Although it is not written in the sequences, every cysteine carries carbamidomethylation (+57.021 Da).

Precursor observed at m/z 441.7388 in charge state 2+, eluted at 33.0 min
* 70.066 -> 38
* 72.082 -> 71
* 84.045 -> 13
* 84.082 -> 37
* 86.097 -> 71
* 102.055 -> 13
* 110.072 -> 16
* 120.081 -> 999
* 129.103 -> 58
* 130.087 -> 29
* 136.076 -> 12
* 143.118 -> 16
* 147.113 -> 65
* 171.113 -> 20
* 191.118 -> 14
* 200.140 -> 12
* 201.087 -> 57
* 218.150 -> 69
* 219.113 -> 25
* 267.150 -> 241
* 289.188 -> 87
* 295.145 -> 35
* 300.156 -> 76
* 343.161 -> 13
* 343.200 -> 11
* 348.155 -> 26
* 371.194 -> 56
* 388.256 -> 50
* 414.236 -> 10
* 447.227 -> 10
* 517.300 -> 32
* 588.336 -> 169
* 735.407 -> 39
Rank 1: FFAEVAAK, probability 99%
Molecular formula: C43H63N9O11
Theoretical neutral mass: 881.4647 Da
From protein: 4-hydroxy-2-oxoglutarate aldolase, mitochondrial (FUG_LOCUS397535, A0A2H3HD10)
Location: 135-142
Measured neutral mass: 881.463 Da
Order not shown by the fragments: none
Peaks accounted for:
imm. V	72.082
imm. E-H2O	84.045
imm. K-NH3	84.082
imm. E	102.055
imm. F	120.081
y1-H2O	129.103
y1-NH3	130.087
VA-CO internal	143.118
y1	147.113
VA internal	171.113
FA-CO internal	191.118
y2-H2O	200.140
AE internal	201.087
y2	218.150
FA internal	219.113
a2	267.150
y3	289.188
b2	295.145
AEV internal	300.156
FAE internal	348.155
AEVA internal	371.194
y4	388.256
FAEV internal	447.227
y5	517.300
y6	588.336
y7	735.407

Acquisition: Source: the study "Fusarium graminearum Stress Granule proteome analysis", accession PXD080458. The sample was prepared from Fusarium graminearum. Proteins were digested with trypsin. Note that the instrument was Q Exactive.